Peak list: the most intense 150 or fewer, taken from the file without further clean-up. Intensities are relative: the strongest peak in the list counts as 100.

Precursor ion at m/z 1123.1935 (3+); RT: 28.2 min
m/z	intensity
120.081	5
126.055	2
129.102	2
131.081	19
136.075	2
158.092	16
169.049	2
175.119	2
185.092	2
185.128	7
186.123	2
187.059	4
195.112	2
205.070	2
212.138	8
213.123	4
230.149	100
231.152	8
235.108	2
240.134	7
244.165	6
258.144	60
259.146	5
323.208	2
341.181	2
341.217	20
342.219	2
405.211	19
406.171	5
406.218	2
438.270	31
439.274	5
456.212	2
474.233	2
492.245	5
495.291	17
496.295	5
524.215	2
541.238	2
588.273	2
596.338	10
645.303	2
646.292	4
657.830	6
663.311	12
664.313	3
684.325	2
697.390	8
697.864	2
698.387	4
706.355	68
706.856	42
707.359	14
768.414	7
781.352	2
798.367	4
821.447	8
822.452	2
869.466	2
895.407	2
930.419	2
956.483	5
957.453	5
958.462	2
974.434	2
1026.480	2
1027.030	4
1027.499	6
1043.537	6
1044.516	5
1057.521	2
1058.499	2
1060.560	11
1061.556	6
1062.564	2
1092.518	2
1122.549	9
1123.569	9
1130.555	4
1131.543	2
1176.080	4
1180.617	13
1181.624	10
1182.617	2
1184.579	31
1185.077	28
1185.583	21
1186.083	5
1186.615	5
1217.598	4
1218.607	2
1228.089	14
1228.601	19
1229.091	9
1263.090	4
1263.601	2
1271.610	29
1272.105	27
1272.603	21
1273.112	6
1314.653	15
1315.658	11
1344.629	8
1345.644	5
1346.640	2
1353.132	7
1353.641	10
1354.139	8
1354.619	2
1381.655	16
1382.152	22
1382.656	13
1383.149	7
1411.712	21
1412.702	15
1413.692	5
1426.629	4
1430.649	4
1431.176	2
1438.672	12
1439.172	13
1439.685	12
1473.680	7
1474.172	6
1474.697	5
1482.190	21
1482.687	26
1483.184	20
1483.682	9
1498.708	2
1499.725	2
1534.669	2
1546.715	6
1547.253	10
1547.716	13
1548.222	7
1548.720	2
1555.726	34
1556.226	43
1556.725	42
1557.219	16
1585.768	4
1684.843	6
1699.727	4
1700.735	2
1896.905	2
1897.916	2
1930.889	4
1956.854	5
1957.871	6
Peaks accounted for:
imm F: 120.081
y1-H2O: 129.102
a1: 131.081
imm Y: 136.075
internal SP: 185.092
internal PP: 195.112
a2: 230.149
a2 13C: 231.152
internal FS: 235.108
b2-H2O: 240.134
y2: 244.165
b2: 258.144
b2 13C: 259.146
y3-H2O: 323.208
y3: 341.217
y3 13C: 342.219
b3: 405.211
internal FSNG: 406.171
b3 13C: 406.218
y4: 438.270
y4 13C: 439.274
b4-H2O: 474.233
b4: 492.245
y5: 495.291
y5 13C: 496.295
b5-H2O: 588.273
y6: 596.338
b6-H2O: 645.303
b6-NH3: 646.292
y14++: 657.830
b6: 663.311
b6 13C: 664.313
y7: 697.390
y7 13C: 698.387
y15++: 706.355
y15++ 13C: 706.856
y15++ 13C2: 707.359
y8: 768.414
y9: 869.466
b8-H2O: 895.407
y21++: 1027.030
y11: 1043.537
y22++: 1092.518
y12: 1130.555
y24-NH3++: 1176.080
y24++: 1184.579
y24++ 13C: 1185.077
y24++ 13C2: 1185.583
y24++ 13C3: 1186.083
y13: 1217.598
y13 13C: 1218.607
y25++: 1228.089
y25++ 13C: 1228.601
y26-NH3++: 1263.090
y26-NH3++ 13C: 1263.601
y26++: 1271.610
y26++ 13C: 1272.105
y26++ 13C2: 1272.603
y26++ 13C3: 1273.112
y14: 1314.653
y14 13C: 1315.658
y27-NH3++: 1344.629
y27++: 1353.132
y27++ 13C: 1353.641
y27++ 13C2: 1354.139
y28++: 1381.655
y28++ 13C: 1382.152
y28++ 13C2: 1382.656
y28++ 13C3: 1383.149
y15: 1411.712
y29++: 1438.672
y29++ 13C: 1439.172
y29++ 13C2: 1439.685
y30-NH3++: 1473.680
y30-NH3++ 13C: 1474.172
y30++: 1482.190
y30++ 13C: 1482.687
y30++ 13C2: 1483.184
y30++ 13C3: 1483.682
y16: 1498.708
y31-H2O++: 1546.715
y31++: 1555.726
y31++ 13C: 1556.226
y31++ 13C2: 1556.725
y31++ 13C3: 1557.219
y17: 1585.768
y18: 1684.843
y20: 1896.905
y20 13C: 1897.916
b18: 1956.854
b18 13C: 1957.871
Proposed sequence: [Carbamidomethyl]-TVFSNGYSSPSMRPDVSSPPSSSSTATTGPPPK
Posterior probability: 75%

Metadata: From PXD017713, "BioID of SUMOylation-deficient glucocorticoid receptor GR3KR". Taxonomy: Homo sapiens. Conditions of this sample: strain: Flp-In 293 T-REx; material: cells; genotype: BirA*-GR3KR SUMOylation-deficient glucocorticoid receptor (K277,293,703R), tetracycline-inducible; treatment: dexamethasone; time: 6 h; extract: Strep-Tactin biotin pull-down. The sample was digested using trypsin. Acquired on LTQ Orbitrap Elite with HCD.